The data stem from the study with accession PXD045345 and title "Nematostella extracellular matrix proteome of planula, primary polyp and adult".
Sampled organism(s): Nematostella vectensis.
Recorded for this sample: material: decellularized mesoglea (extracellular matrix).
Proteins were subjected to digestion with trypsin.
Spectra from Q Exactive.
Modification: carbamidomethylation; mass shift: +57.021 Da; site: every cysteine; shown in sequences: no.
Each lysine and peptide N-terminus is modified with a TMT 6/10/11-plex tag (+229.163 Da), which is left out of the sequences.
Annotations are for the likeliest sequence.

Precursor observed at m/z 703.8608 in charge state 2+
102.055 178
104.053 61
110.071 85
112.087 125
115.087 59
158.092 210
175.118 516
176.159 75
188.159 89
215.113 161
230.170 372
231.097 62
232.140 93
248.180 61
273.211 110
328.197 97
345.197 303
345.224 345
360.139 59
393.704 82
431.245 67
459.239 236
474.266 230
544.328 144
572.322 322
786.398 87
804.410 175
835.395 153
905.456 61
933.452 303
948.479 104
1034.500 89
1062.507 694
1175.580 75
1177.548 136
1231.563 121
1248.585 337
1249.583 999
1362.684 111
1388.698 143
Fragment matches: 175.118 y1, 232.140 y2, 345.224 y3, 474.266 y4, 835.395 y7, 948.479 y8, 345.197 b1, 459.239 b2, 572.322 b3, 804.410 b5, 933.452 b6, 1175.580 b8, 158.092 y1-NH3, 215.113 y2-NH3, 328.197 y3-NH3, 786.398 b5-H2O, 431.245 a2, 544.328 a3, 905.456 a6, 231.097 internal TE, 360.139 internal TEE, 102.055 E immonium, 104.053 M immonium, 112.087 R-NH3 immonium, 230.170 whole tag
Candidate: DNLMTEELGR
Probability correct: 99%
Next best: none close
Formula: C55[13C]4H100N15[15N]O21S
Calculated monoisotopic mass: 1405.7074 Da
Precursor mass error: -0.3 ppm
Intensity explained: 59%
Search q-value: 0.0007
Protein match: Spectrin beta chain (NEMVEDRAFT_v1g165235, A7S1C0)
Protein positions: 1805-1814
Order not fixed by the main ion series: M4-T5